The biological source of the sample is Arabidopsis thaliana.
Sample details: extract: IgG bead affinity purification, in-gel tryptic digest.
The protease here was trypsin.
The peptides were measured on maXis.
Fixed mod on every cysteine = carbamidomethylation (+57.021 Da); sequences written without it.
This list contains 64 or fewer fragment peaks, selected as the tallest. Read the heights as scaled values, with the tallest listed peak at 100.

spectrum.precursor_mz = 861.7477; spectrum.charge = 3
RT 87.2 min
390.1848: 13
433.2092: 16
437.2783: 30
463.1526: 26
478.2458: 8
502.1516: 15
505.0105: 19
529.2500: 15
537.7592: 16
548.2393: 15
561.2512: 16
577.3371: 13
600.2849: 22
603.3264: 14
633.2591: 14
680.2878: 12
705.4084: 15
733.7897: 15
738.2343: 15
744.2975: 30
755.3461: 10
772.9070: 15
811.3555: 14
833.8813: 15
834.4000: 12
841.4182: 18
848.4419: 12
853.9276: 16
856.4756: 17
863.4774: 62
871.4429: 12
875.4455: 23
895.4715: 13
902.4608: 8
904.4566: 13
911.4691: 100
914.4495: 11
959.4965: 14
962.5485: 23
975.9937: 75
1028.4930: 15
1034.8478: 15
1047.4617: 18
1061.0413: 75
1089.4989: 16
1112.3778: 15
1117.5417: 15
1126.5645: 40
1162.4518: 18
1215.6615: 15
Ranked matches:
#1 M(ox)DAEGLEGPNMFEALVFLATHFK | probable
Modifications: oxidation on M1
Calculated mass: 2582.2185 Da
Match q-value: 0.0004
Observed mass: 2582.221 Da
Order not fixed by the main ion series: M1-E4, G5-L6, G8-L15, F17-L18, A19-K23
Peaks accounted for:
b4: 463.1526
b5-18: 502.1516
y5: 603.3264
b6: 633.2591
b7-18: 744.2975
y7: 863.4774
y16-18^2+: 902.4608
y16^2+: 911.4691
y8: 962.5485
y17^2+: 975.9937
y19^2+: 1061.0413